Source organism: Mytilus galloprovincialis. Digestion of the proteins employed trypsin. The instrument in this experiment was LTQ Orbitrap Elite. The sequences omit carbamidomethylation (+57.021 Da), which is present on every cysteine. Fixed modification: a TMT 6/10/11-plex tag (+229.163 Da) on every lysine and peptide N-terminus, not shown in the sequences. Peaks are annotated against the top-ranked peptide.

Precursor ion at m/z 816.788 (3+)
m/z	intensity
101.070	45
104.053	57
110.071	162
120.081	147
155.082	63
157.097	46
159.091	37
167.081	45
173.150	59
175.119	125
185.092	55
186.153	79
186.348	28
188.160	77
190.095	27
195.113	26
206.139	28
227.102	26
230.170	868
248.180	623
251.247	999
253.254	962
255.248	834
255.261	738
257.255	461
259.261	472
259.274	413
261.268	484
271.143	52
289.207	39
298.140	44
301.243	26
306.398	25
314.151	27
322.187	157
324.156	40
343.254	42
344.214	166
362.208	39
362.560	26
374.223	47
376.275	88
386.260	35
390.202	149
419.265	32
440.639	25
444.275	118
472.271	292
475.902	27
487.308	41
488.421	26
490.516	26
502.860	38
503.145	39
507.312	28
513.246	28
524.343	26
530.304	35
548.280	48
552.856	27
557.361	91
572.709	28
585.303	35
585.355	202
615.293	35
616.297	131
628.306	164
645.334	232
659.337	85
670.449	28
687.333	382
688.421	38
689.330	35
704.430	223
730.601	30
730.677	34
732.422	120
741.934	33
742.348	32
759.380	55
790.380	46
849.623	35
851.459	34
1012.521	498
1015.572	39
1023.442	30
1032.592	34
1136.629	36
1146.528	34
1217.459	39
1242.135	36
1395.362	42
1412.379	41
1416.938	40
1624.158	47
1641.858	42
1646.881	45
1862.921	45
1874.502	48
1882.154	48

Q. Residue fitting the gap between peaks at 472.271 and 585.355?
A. The spacing of 113.084 matches leucine or isoleucine (L/I), whose residue mass is 113.084.

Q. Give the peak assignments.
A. 175.119 y1 +R, 322.187 y2 +F, 548.280 y4 +PE, 645.334 y5 +P, 759.380 y6 +N, 1012.521 y9 +PGV, 741.934 y11++ +LK, 344.214 b1 +N, 472.271 b2 +Q, 585.355 b3 +I, 732.422 b4 +F, 628.306 y5-NH3, 742.348 y6-NH3, 1015.572 b7-CH4SO, 444.275 a2, 557.361 a3, 704.430 a4, 101.070 immonium Q, 104.053 immonium M, 120.081 immonium F, 230.170 intact tag

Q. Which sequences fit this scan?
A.
#1 NQIFM[Oxidation]SLKPGVNPPEFR, firm

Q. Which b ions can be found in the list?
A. b1, b2, b3 and b4.

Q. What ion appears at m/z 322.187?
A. The peak at m/z 322.187 is assigned to y2, which represents the last 2 residues (FR), charge 1+.

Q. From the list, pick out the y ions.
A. y1, y2, y4, y5, y6, y9 and y11.